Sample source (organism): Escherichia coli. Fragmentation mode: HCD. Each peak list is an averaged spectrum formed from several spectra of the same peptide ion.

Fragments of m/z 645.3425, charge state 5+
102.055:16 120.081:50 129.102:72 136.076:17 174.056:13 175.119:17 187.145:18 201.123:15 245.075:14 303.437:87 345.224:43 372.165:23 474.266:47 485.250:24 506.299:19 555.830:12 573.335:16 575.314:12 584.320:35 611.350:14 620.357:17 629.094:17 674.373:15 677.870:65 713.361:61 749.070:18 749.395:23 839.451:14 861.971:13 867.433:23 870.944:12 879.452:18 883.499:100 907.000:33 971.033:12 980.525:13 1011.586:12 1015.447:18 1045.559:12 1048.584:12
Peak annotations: y1 +R at 175.119 | y3 +AV at 345.224 | y4 +E at 474.266 | y5 +V at 573.335 | b3 +FSH at 372.165 | b4 +L at 485.250 | b5 +V at 584.320 | b6 +E at 713.361 | b8 +PG at 867.433 | b9 +L at 980.525 | a8 at 839.451 | immonium E at 102.055 | immonium F at 120.081
Hits:
#1 FSHLVEPGLN(+0.98)WKPTFIDEVKPVN(+0.98)VEAVR 0.90
Monoisotopic mass: 3221.6761 Da
Cleavages seen: 10 of 27
Protein: Modulator of FtsH protease HflK (hflK, P0ABC7)
Order not fixed by the main ion series: F1-H3, P7-G8, N10-N23, A26-V27